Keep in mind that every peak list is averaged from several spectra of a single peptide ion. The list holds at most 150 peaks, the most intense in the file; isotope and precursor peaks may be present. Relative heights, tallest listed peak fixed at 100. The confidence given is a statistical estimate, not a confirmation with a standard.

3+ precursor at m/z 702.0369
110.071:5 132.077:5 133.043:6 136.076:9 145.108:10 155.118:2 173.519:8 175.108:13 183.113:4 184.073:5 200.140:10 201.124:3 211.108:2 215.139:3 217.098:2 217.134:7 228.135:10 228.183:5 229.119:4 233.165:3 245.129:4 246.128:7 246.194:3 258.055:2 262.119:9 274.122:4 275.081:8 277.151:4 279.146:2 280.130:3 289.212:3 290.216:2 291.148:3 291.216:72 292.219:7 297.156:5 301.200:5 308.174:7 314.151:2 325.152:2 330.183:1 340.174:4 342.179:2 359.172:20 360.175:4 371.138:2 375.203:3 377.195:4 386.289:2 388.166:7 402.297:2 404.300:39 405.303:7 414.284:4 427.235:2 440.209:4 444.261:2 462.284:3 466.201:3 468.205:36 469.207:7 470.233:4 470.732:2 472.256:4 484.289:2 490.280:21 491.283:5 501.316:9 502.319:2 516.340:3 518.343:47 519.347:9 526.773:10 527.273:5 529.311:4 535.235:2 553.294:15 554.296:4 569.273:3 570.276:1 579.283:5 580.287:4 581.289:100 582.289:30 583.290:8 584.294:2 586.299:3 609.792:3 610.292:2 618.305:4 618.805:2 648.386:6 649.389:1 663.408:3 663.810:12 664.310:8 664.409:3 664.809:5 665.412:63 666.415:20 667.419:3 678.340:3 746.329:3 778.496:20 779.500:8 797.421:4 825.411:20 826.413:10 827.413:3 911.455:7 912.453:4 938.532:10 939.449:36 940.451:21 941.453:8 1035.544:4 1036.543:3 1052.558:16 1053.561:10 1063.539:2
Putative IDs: {"[iTRAQ4plex]-YC[Carbamidomethyl]LPFNINC[Carbamidomethyl]LFNIK[iTRAQ4plex]": 0.99}
Chemical formula: C92[13C]6H150N22[15N]2O23S2
Intensity explained: 76%
Bond coverage: 12 of 13
Identified fragments: 291.216 (y1) | 404.300 (y2) | 518.343 (y3) | 665.412 (y4) | 778.496 (y5) | 938.532 (y6) | 308.174 (b1) | 468.205 (b2) | 581.289 (b3) | 678.340 (b4) | 825.411 (b5) | 939.449 (b6) | 386.289 (y2-H2O) | 501.316 (y3-NH3) | 648.386 (y4-NH3) | 440.209 (a2) | 553.294 (a3) | 797.421 (a5) | 911.455 (a6) | 1052.558 (p^2) | 200.140 (internal NI-CO) | 217.134 (internal PF-CO) | 228.135 (internal NI) | 245.129 (internal PF) | 246.128 (internal C[Carbamidomethyl]L-CO) | 262.119 (internal FN) | 274.122 (internal C[Carbamidomethyl]L) | 275.081 (internal NC[Carbamidomethyl]) | 342.179 (internal NIN) | 359.172 (internal PFN) | 375.203 (internal FNI) | 388.166 (internal INC[Carbamidomethyl]) | 472.256 (internal LPFN) | 535.235 (internal NC[Carbamidomethyl]LF) | 586.299 (internal PFNIN) | 746.329 (internal PFNINC[Carbamidomethyl]) | 133.043 (Imm-C(cam)) | 136.076 (Imm-Y) | 145.108 (tag ion) | 292.219 (y1 M+1) | 360.175 (internal PFN M+1) | 405.303 (y2 M+1) | 469.207 (b2 M+1) | 502.319 (y3-NH3 M+1) | 519.347 (y3 M+1) | 554.296 (a3 M+1) | 582.289 (b3 M+1) | 583.290 (b3 M+2) | 584.294 (b3 M+3) | 649.389 (y4-NH3 M+1) | 666.415 (y4 M+1) | 667.419 (y4 M+2) | 779.500 (y5 M+1) | 826.413 (b5 M+1) | 827.413 (b5 M+2) | 912.453 (a6 M+1) | 940.451 (b6 M+1) | 941.453 (b6 M+2)

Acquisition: The sample under study is from Plasmodium falciparum. The peptide ions were fragmented by HCD.